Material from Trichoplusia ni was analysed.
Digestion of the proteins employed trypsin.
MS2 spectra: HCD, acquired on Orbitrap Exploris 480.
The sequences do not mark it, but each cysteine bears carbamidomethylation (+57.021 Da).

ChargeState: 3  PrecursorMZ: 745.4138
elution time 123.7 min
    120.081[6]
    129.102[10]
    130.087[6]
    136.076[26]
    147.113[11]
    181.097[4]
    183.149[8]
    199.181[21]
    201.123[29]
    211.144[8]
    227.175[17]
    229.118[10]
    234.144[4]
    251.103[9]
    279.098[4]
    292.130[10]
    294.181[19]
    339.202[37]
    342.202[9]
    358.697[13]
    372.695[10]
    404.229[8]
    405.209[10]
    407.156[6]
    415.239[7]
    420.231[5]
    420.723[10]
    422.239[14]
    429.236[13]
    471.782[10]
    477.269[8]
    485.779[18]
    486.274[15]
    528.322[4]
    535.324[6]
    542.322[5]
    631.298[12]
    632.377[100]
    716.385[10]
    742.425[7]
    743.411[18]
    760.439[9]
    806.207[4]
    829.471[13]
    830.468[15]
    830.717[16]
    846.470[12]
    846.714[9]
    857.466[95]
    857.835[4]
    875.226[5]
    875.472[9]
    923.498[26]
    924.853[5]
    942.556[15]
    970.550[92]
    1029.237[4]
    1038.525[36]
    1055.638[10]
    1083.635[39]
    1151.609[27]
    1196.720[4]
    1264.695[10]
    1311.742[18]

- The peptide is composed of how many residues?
  Residue count: 18.

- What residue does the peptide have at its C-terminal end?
  Lysine, written K.

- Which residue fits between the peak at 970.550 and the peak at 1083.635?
  The step is 113.085; leucine or isoleucine (L/I) has residue mass 113.084 and matches it.

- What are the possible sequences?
  NVRCTILLLLDYQPLQFK
Estimated confidence: firm, 99%
Lower-ranked matches: none

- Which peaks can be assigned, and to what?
  imm. F 120.081; y1-H2O 129.102; y1-NH3 130.087; imm. Y 136.076; y1 147.113; internal PL-CO 183.149; internal IL-CO 199.181; internal LD-CO 201.123; internal PL 211.144; internal IL 227.175; internal LD 229.118; internal DY-CO 251.103; internal DY 279.098; internal YQ 292.130; y2 294.181; internal QPL 339.202; internal LLD 342.202; b6++ 372.695; y3-H2O 404.229; y3-NH3 405.209; internal DYQ 407.156; b7-H2O++ 420.231; b7-NH3++ 420.723; y3 422.239; b7++ 429.236; b8-NH3++ 477.269; b8++ 485.779; internal PLQF 486.274; y4 535.324; b9++ 542.322; b5 631.298; y5 632.377; y6-NH3 743.411; y6 760.439; a7 829.471; b7 857.466; y7 923.498; a8 942.556; b8 970.550; y8 1038.525; a9 1055.638; b9 1083.635; y9 1151.609; b10 1196.720; y10 1264.695; b11 1311.742